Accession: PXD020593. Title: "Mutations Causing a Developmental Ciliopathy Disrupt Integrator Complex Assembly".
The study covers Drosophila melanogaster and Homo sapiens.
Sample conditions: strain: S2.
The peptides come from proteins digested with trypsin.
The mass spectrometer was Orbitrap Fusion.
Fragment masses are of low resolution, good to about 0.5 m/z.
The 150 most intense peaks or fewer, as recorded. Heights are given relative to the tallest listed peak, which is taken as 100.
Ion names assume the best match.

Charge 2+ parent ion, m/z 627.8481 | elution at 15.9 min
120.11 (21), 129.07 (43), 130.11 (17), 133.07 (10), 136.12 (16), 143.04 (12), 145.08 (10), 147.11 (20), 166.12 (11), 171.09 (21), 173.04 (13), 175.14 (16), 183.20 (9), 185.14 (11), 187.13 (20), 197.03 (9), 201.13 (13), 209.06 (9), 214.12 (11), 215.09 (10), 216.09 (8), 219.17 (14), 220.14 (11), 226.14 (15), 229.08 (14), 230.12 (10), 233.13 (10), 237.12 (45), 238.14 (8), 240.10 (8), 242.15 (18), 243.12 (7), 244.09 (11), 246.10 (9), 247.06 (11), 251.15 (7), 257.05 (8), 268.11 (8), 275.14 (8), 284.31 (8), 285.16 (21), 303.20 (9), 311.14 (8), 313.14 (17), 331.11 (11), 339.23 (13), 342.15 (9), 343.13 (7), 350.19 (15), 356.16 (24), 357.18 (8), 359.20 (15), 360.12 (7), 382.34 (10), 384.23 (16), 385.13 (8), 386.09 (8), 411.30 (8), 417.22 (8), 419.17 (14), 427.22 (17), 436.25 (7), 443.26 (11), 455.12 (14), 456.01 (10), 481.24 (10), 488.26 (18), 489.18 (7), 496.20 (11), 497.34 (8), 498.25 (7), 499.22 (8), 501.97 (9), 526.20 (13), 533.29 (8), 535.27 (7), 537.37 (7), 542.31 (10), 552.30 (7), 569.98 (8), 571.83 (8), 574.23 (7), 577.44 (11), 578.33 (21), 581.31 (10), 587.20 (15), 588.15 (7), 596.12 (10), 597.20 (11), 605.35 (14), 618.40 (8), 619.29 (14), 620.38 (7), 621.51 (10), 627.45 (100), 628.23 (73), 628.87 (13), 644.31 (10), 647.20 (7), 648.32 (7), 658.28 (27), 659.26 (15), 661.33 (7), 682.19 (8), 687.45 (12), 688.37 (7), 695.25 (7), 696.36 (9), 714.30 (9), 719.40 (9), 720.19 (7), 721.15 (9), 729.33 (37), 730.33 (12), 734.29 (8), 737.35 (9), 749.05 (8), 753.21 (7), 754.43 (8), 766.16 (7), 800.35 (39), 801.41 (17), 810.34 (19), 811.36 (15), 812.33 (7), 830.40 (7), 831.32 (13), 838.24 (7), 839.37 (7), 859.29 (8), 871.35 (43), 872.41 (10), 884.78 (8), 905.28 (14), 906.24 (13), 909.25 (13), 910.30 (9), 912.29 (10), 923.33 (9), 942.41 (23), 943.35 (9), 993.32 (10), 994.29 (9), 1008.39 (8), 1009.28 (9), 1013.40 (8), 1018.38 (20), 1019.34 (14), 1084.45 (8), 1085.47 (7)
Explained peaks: y1 +R 175.14; y2 +Q 303.20; y3 +N 417.22; y4 +A 488.26; y5 +V 587.20; y6 +A 658.28; y7 +A 729.33; y8 +A 800.35; y9 +A 871.35; y10 +A 942.41; y11 +A 1013.40; y12 +A 1084.45; y13(2+) +A 578.33; b2 +VA 171.09; b3 +A 242.15; b4 +A 313.14; b5 +A 384.23; b6 +A 455.12; b7 +A 526.20; b8 +A 597.20; a2 143.04; a3 214.12; a4 or y2-18 285.16; y4+i 489.18; y5+i 588.15; y6+i 659.26; y7+i 730.33; y8+i 801.41; y9+i 872.41; y10+i 943.35; y12+i 1085.47
Matches:
* VAAAAAAAAVANQR - 99%
Mods: none
Matched intensity: 26%
Bonds covered: 13 of 13
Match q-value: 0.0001
Measured neutral mass: 1253.682 Da
Residues the ladder does not order: none